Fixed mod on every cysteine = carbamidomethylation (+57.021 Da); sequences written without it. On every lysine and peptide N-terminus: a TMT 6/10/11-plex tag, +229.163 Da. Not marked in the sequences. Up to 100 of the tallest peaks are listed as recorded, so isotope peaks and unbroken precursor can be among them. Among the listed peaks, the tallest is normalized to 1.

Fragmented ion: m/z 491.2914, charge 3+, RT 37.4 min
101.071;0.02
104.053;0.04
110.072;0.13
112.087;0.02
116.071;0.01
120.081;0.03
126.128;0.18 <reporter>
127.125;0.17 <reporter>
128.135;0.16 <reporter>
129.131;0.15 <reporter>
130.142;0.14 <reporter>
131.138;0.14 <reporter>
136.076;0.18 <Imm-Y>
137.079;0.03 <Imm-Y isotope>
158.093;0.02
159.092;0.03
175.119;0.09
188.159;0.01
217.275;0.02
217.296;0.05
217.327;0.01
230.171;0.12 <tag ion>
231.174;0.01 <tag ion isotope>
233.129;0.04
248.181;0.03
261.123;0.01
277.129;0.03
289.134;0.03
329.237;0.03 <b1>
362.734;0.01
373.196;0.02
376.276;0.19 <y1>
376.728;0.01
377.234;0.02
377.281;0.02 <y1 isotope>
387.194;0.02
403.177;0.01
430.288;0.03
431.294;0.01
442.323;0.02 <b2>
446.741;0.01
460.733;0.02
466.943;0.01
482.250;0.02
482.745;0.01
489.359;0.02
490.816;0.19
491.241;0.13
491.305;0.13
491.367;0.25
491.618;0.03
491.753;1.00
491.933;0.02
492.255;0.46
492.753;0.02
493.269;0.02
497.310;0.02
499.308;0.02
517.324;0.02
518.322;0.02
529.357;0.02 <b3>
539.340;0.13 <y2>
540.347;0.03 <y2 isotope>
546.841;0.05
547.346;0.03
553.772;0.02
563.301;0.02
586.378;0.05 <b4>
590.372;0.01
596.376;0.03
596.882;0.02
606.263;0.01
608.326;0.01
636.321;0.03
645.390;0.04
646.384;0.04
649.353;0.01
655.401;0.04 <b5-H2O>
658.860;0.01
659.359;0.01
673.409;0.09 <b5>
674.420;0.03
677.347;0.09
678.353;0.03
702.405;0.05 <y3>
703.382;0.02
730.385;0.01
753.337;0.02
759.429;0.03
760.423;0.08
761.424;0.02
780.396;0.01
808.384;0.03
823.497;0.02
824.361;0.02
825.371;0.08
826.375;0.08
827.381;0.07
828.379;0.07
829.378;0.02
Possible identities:
1. VLSGSPYYK - 0.99
Molecular formula: C64[13C]8H112N12[15N]2O18; Error: +2.4 ppm; Bonds covered: 8 of 8; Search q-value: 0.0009; Protein: NBAS subunit of NRZ tethering complex (Nbas, F1M0U5); Protein's organism: Rattus norvegicus

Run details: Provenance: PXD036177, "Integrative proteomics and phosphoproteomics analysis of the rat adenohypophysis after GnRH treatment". Taxon: Rattus norvegicus. Conditions of this sample: material: adenohypophysis; multiplexed conditions: negative control and GnRH (gonadorelin) treated. Cleaved with trypsin. Instrument and fragmentation method: Q Exactive HF, HCD.